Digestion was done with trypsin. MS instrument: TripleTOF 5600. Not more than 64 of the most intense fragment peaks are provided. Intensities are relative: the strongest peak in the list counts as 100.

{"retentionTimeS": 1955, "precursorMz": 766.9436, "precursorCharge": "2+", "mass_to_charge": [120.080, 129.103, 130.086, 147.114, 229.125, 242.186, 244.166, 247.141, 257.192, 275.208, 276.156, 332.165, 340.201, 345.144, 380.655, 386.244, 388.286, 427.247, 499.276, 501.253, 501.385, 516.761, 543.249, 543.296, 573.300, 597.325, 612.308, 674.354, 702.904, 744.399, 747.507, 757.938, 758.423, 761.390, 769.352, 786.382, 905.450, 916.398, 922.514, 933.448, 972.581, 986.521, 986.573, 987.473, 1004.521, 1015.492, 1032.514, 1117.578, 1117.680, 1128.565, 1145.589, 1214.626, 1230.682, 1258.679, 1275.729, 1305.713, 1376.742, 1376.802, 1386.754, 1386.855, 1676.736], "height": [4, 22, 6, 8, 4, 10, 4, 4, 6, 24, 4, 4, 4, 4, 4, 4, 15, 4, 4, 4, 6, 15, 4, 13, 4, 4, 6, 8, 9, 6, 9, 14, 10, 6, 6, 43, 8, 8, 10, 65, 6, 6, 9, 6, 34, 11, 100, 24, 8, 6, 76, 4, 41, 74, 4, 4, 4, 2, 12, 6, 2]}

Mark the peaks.
147.114 is y1, 275.208 is y2, 388.286 is y3, 501.385 is y4, 747.507 is y6, 1376.802 is y12, 543.296 is b5, 786.382 is b7, 933.448 is b8, 1032.514 is b9, 516.761 is b9²⁺, 1145.589 is b10, 573.300 is b10²⁺, 1258.679 is b11, 1386.754 is b12, 129.103 is y1-H2O, 130.086 is y1-NH3, 972.581 is y8-H2O, 769.352 is b7-NH3, 916.398 is b8-NH3, 1015.492 is b9-NH3, 1128.565 is b10-NH3, 905.450 is a8, 1004.521 is a9, 1230.682 is a11, 757.938 is precursor-H2O²⁺, 758.423 is precursor-NH3²⁺, 242.186 is LK internal, 120.080 is imm F

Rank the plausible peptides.
RASVENEFVLLKK
Probability: 0.99

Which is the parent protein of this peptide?
Keratin 8 (A0A8C2IJM2), residues 666 to 678 (other genes whose proteins hold it: 30).

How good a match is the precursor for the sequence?
Expected m/z 766.9434; deviation +0.3 ppm.

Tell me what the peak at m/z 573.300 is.
m/z 573.300 represents b10²⁺, namely the first 10 residues (RASVENEFVL), charge 2+.

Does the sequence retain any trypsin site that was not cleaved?
Yes, 2: after R1 and K12.